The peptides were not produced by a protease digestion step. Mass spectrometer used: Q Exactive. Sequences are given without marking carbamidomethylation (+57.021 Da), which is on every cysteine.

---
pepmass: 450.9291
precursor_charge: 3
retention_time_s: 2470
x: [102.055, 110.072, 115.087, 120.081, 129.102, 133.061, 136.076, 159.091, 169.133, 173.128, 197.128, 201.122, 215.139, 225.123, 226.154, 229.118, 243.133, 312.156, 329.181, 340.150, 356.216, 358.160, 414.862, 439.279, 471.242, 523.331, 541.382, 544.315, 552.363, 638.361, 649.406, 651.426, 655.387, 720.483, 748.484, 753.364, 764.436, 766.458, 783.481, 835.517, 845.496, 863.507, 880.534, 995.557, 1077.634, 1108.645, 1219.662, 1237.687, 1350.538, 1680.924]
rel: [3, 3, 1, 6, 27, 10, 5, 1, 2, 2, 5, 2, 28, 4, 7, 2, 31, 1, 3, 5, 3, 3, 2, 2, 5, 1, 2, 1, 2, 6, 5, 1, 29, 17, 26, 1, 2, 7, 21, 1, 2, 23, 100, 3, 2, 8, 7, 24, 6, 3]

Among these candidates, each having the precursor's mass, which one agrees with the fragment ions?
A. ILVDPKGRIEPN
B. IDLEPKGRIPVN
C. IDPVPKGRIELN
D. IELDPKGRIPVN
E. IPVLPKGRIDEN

Option: D; peptide: IELDPKGRIPVN. The counts of b and y ions that match are 2 for A, 8 for B, 4 for C, 11 for D and 2 for E.

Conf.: 0.99
Peak assignments: {"y1": 133.061, "y3": 329.181, "y6": 655.387, "y7": 783.481, "y8": 880.534, "y9": 995.557, "y10": 1108.645, "y11": 1237.687, "b2": 243.133, "b3": 356.216, "b4": 471.242, "y3-NH3": 312.156, "y6-NH3": 638.361, "y7-NH3": 766.458, "y8-NH3": 863.507, "b2-H2O": 225.123, "a2": 215.139, "int. PV-CO": 169.133, "int. PV": 197.128, "int. LD-CO": 201.122, "int. PK": 226.154, "int. LD": 229.118, "int. ELD-H2O": 340.150, "int. ELD": 358.160, "int. PKGR": 439.279, "int. PKGRI": 552.363, "immonium E": 102.055}